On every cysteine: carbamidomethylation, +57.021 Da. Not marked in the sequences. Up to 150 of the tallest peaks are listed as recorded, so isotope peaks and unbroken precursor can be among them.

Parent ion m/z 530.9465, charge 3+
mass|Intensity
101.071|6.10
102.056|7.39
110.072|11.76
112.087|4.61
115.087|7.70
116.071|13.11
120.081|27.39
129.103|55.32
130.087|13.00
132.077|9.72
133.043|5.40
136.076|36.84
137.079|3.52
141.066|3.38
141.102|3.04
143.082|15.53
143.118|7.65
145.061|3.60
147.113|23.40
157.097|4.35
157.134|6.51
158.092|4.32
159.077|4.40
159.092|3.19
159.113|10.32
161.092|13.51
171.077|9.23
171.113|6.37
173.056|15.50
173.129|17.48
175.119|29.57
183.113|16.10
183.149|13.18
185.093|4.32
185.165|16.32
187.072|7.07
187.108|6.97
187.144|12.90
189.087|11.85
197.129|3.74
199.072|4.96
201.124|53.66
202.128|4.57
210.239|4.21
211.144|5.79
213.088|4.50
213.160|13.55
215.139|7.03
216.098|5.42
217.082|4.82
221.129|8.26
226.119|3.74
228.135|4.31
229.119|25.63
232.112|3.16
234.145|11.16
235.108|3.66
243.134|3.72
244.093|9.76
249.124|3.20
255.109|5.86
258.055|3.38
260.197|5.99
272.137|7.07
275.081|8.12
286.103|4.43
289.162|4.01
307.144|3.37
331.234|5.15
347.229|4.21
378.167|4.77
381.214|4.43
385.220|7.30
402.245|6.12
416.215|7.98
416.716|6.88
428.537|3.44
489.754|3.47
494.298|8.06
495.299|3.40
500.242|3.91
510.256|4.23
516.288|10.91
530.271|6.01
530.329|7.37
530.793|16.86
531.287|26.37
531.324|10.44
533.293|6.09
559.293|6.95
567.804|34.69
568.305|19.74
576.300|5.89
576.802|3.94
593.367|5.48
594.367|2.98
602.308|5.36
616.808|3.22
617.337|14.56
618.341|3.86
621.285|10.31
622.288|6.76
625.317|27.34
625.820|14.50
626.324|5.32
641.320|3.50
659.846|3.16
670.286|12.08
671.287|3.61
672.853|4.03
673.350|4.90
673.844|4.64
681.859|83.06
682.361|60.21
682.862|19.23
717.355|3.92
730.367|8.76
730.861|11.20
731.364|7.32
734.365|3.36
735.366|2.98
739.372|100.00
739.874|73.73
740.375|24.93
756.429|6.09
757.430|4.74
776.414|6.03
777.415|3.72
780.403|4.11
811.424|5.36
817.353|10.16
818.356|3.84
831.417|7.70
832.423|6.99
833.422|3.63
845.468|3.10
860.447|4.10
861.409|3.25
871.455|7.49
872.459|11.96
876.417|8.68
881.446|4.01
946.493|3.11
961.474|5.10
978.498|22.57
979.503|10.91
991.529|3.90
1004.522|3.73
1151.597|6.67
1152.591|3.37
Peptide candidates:
1. LDIDRPTYTNLNR, high, 99%
PTMs: none
Formula: C68H111N21O23
Monoisotopic mass: 1589.8162 Da
Mass error: +0.9 ppm
Cleavages seen: 12 of 12
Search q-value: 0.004
Precursor neutral mass: 1589.818 Da
Order taken from the database: none
Fragment ions: 112.087 = R-NH3 immonium | 136.076 = Y immonium | 137.079 = Y immonium 13C | 158.092 = y1-NH3+ | 175.119 = y1+ | 201.124 = a2+ | 202.128 = a2+ 13C | 216.098 = int. TN | 228.135 = int. NL | 229.119 = b2+ | 272.137 = y2-NH3+ | 289.162 = y2+ | 385.220 = y3-NH3+ | 402.245 = y3+ | 489.754 = y8++ | 500.242 = int. DIDR | 516.288 = y4+ | 559.293 = y9-NH3++ | 567.804 = y9++ | 568.305 = y9++ 13C | 616.808 = y10-NH3++ | 617.337 = y5+ | 618.341 = y5+ 13C | 625.317 = y10++ | 625.820 = y10++ 13C | 626.324 = y10++ 13C2 | 672.853 = y11-H2O++ | 673.350 = y11-NH3++ | 681.859 = y11++ | 682.361 = y11++ 13C | 682.862 = y11++ 13C2 | 730.367 = y12-H2O++ | 730.861 = y12-NH3++ | 731.364 = y12-NH3++ 13C | 739.372 = y12++ | 739.874 = y12++ 13C | 740.375 = y12++ 13C2 | 780.403 = y6+ | 811.424 = b7+ | 881.446 = y7+ | 961.474 = y8-NH3+ | 978.498 = y8+ | 979.503 = y8+ 13C

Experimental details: The proteins underwent trypsin digestion. These spectra were measured on Q Exactive HF.